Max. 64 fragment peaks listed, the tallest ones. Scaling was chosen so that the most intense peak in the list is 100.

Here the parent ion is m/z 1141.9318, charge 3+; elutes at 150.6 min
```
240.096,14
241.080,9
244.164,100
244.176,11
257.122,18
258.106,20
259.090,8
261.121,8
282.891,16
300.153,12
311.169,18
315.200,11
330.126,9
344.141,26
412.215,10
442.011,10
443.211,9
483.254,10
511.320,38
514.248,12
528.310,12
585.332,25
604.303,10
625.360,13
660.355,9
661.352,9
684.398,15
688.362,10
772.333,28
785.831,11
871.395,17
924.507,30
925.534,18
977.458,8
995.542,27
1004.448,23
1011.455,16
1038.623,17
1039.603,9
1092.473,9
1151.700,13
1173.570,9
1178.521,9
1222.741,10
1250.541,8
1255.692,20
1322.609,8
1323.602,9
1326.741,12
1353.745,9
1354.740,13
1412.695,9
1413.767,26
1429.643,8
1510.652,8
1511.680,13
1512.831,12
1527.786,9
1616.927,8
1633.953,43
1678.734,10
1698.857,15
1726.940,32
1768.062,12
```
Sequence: AC[Carbamidomethyl]PFDQTAISTDIEQLPVNTALLQLVGGQVPK
Certainty: 0.90
Close rivals: none close
Modifications: carbamidomethylation on C2 | Molecular formula: C151H247N39O49S | Theoretical neutral mass: 3422.7756 Da | Precursor error: -0.6 ppm | Share of listed intensity explained: 32% | From protein: RING-type E3 ubiquitin transferase (RC3H1, A0A671XQ85) | Residues: 49-80 | Protein's organism: Sparus aurata
Identified fragments: 244.164: y2+ | 311.169: PVN internal | 412.215: PVNT internal | 483.254: PVNTA internal | 528.310: y5+ | 585.332: y6+ | 684.398: y7+ | 925.534: y9+ | 1004.448: b9+ | 1038.623: y10+ | 1151.700: y11+ | 1222.741: y12+ | 1616.927: y16-NH3+ | 1633.953: y16+

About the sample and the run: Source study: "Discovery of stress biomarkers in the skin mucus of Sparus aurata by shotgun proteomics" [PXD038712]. Species sampled: Sparus aurata. Sample details: material: skin mucus; treatment: hypoxia. The digest was prepared with trypsin. Measurements were performed with Q Exactive as the instrument.